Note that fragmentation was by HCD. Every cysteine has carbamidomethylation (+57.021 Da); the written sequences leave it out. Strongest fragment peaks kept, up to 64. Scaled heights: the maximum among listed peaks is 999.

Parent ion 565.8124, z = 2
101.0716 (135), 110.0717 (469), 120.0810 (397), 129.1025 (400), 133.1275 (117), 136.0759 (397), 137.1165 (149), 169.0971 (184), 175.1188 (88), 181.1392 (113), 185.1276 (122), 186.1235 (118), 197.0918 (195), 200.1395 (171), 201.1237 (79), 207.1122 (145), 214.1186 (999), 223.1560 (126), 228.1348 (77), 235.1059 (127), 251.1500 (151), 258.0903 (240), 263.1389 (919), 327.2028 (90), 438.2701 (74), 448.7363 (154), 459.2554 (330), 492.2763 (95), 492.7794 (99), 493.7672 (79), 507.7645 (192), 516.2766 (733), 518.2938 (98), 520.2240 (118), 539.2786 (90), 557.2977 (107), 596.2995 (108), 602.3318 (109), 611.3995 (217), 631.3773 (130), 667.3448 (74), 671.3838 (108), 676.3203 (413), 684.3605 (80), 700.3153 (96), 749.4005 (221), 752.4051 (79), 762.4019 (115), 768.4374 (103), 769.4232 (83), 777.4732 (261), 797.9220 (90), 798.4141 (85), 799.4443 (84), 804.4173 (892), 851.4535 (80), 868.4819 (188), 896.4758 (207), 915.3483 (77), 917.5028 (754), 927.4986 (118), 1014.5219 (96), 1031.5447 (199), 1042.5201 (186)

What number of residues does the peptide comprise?
9 residues.

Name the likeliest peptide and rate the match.
  VNLKRPCPF [secure, 99%]

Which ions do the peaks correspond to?
immonium F: 120.0810
a2: 186.1235
b2-NH3: 197.0918
NL-CO internal: 200.1395
b2: 214.1186
NL internal: 228.1348
PC internal: 258.0903
y2: 263.1389
b3: 327.2028
b4-NH3: 438.2701
y7 2+: 459.2554
y8-NH3 2+: 507.7645
y8 2+: 516.2766
y4: 520.2240
precursor-NH3 2+: 557.2977
b5: 611.3995
y5: 676.3203
y6: 804.4173
b7-NH3: 851.4535
b7: 868.4819
y7: 917.5028
y8-NH3: 1014.5219
y8: 1031.5447

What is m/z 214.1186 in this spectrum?
The peak at m/z 214.1186 is b2: the first 2 residues (VN), charge 1+.

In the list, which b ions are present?
b2, b3, b5 and b7.

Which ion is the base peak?
m/z 214.1186, ion b2, the first 2 residues (VN), charge 1+.

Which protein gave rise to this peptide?
ERO1-like protein alpha (ERO1A, Q96HE7), residues 79 to 87; the same sequence is also encoded elsewhere (other genes: 1).